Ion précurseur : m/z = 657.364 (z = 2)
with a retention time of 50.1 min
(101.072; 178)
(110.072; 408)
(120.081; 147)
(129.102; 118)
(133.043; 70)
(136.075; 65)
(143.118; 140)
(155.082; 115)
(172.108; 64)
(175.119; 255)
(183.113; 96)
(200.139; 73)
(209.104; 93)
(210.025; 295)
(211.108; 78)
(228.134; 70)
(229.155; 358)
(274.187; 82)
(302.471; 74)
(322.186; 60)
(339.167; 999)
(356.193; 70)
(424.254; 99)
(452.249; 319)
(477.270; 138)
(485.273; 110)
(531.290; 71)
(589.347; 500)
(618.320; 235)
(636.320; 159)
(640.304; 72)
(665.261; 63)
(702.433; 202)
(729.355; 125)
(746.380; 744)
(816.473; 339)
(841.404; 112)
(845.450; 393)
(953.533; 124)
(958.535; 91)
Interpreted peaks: y_1 = 175.12, y_2 = 274.19, y_5 = 531.29, y_6 = 618.32, y_7 = 746.38, y_8 = 845.45, y_9 = 958.54, b_2 = 228.13, b_3 = 356.19, y_7-NH3 = 729.36, b_2-NH3 = 211.11, b_3-NH3 = 339.17, b_4-NH3 = 452.25, a_1 = 101.07, a_2 = 200.14
Likeliest peptide: QVQLVQSGAEVR (99%)
Modified residues: none; Chemical formula: C55H96N18O19; Monoisotopic mass: 1312.7099 Da; Share of listed intensity explained: 48%; Bond coverage: 8 of 11; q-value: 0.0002

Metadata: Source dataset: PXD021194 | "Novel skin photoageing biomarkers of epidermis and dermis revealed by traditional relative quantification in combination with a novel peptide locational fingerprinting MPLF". The sample analysed here came from Homo sapiens. Digestion protease: trypsin. The measurements were made on Q Exactive.